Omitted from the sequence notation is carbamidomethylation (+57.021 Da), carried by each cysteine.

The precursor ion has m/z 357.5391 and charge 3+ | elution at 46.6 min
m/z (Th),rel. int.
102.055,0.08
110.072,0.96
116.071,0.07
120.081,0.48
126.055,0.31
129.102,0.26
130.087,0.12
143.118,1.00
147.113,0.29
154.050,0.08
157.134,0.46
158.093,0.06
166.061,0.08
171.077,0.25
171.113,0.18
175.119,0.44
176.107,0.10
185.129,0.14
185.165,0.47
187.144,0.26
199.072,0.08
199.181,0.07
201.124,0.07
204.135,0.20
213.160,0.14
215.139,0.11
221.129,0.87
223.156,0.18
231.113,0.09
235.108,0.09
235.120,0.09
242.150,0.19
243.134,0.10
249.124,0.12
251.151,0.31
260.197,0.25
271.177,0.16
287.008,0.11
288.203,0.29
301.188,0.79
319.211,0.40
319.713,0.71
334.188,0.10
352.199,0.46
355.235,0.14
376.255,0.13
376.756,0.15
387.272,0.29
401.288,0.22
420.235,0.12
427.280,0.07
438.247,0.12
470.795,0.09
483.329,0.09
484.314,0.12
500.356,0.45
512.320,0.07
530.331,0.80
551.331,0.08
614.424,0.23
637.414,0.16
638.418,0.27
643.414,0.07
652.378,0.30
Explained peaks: 143.118 a2 | 110.072 Imm-H | 301.188 y3 | 120.081 Imm-F | 352.199 int(TLH) | 652.378 y6 | 147.113 y1 | 129.102 y1-H2O | 204.135 y2 | 171.113 b2 | 438.247 y4 | 130.087 y1-NH3 | 420.235 y4-H2O | 334.188 int(TLH-H2O) | 551.331 y5
Peptide matches: {"GLTFTLHPGK": "99%"}
Formula: C50H79N13O13
Mass error: +3.2 ppm
Matched intensity: 34%
Cleavages seen: 7 of 9
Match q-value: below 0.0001
Precursor neutral mass: 1069.595 Da

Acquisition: This sample is of Cricetulus griseus origin. Sample details: strain: CHO-K1GS (non-antibody producing); material: cell pellet; medium: CD FortiCHO with 4 mM L-glutamine; treatment: cycloheximide before harvest; dose: 100 µg/ml for 5 min; time: 96 h (exponential phase). Protease: trypsin. MS instrument: Orbitrap Eclipse | fragmentation: HCD.